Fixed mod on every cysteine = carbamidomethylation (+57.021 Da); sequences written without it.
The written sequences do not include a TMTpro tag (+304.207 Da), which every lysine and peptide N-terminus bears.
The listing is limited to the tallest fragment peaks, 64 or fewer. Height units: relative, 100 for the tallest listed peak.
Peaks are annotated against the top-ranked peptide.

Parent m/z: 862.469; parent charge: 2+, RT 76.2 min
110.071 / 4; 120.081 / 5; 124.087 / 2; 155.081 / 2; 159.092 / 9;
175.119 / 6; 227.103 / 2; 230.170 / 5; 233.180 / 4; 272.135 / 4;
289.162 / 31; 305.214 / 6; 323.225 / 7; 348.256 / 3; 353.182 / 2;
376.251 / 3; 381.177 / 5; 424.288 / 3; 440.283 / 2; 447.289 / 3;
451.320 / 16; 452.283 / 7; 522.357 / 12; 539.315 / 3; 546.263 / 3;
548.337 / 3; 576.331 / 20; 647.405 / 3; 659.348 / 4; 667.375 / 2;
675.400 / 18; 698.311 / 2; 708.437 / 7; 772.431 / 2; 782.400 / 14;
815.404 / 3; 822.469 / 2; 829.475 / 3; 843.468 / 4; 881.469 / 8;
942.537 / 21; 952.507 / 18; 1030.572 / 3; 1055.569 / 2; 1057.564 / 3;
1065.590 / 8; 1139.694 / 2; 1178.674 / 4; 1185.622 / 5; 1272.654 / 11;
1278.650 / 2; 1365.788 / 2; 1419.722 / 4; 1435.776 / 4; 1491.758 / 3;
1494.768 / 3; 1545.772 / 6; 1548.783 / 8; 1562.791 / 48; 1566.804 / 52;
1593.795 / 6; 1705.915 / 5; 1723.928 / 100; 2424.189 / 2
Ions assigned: y1 = 175.119, y2 = 289.162, y5 = 546.263, y6 = 659.348, y7 = 772.431, y8 = 843.468, y9 = 942.537, y10 = 1057.564, y12 = 1185.622, y13 = 1272.654, b1 = 452.283, b2 = 539.315, b4 = 667.375, b5 = 782.400, b6 = 881.469, b7 = 952.507, b8 = 1065.590, b9 = 1178.674, b12 = 1435.776, y2-NH3 = 272.135, a1 = 424.288, prec = 1723.928, immonium F = 120.081, whole tag = 305.214
First choice: FSGADVAILAADNR
Est. probability: 0.99
Next best: -
Modified residues: only the fixed ones
Formula: C69[13C]7H123N19[15N]2O24
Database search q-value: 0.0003

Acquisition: Sample organism: Rattus norvegicus. Sample details: material: hippocampus; time: aged (70 weeks old at start); tmt mix: ethanol gavage and water gavage rats; fraction: 2. The digestion used trypsin. The data come from Q Exactive HF.